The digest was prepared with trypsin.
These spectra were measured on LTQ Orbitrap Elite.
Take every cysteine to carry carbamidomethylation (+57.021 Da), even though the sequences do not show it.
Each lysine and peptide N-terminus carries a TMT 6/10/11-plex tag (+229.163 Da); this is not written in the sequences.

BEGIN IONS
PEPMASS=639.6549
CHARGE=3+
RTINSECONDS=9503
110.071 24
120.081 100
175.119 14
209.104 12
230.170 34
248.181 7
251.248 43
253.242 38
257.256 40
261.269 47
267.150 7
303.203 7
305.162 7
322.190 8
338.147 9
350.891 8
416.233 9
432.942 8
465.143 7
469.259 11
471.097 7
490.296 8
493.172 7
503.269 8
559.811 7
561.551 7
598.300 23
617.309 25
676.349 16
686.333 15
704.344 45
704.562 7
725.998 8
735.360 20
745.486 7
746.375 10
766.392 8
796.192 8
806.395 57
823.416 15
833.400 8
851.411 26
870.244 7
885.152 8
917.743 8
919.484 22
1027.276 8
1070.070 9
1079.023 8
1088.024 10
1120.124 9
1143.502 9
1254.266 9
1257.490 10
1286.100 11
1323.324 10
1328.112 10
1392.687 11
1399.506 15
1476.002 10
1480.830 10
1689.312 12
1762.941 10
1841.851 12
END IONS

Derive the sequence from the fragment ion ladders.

The precursor appears at m/z 639.6549 with charge 3+; its neutral mass is 1915.943 Da.

For the y series, read from the C-terminus and start from water plus a proton (19.018):
y1 175.119: +156.101 = R
y2 322.190: +147.071 = F
y3 469.259: +147.069 = F
y4 598.300: +129.041 = E
y5 735.360: +137.060 = H
y6 806.395: +71.035 = A
y7 919.484: +113.089 = L/I
MH+ minus the last y ion: 997.47 = residues left unassigned

With a proton (1.007) as the starting point, the b ladder from the N-terminus reads:
b ion 416.233: +415.226 = a gap that may be W, or A + D, or E + G, after taking off the terminal +229.16 (this step gives no order)
b ion 503.269: +87.036 = S
b ion 617.309: +114.040 = N
b ion 704.344: +87.035 = S
b ion 851.411: +147.067 = F

Given the precursor mass, the b ion at 851.411 and the y ion at 919.484 break bonds that are 147.06 apart: F

The steps fix (415.226 Da)SNSFFLAHEFFR, where a mass stands for residues that they leave open. Mass does not tell L from I, so L stands for either.

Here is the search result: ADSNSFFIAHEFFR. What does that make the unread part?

The gap of 415.226 is (tmt)-AD, calculated 415.227.
Whole peptide: calculated 1915.942 Da, measured 1915.943.

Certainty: secure
Peak assignments: 175.12 (y1) | 322.19 (y2) | 469.26 (y3) | 598.30 (y4) | 735.36 (y5) | 806.40 (y6) | 919.48 (y7) | 416.23 (b2) | 503.27 (b3) | 617.31 (b4) | 704.34 (b5) | 851.41 (b6) | 305.16 (y2-NH3) | 686.33 (b5-H2O) | 833.40 (b6-H2O) | 676.35 (a5) | 823.42 (a6) | 209.10 (AH internal) | 338.15 (AHE internal) | 110.07 (H immonium) | 120.08 (F immonium) | 230.17 (intact tag)